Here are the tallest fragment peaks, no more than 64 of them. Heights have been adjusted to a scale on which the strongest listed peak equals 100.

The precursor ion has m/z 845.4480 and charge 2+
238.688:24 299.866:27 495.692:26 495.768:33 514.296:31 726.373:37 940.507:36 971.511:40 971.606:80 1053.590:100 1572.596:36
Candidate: TAGMYLITIPDELPR - 90%
Elemental formula: C76H124N18O23S | Backbone bonds with an ion: 4 of 14
Annotation:
238.688 24 unassigned
299.866 27 unassigned
495.692 26 unassigned
495.768 33 unassigned
514.296 31 y_4
726.373 37 y_6
940.507 36 y_8
971.511 40 unassigned
971.606 80 unassigned
1053.590 100 y_9
1572.596 36 unassigned

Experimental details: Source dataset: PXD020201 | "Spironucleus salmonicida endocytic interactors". The sample was taken from Spironucleus salmonicida. Experimental condition: extract: native anti-HA co-immunoprecipitation eluate. Digestion enzyme: trypsin. What were the spectra measured on? Orbitrap Fusion Lumos.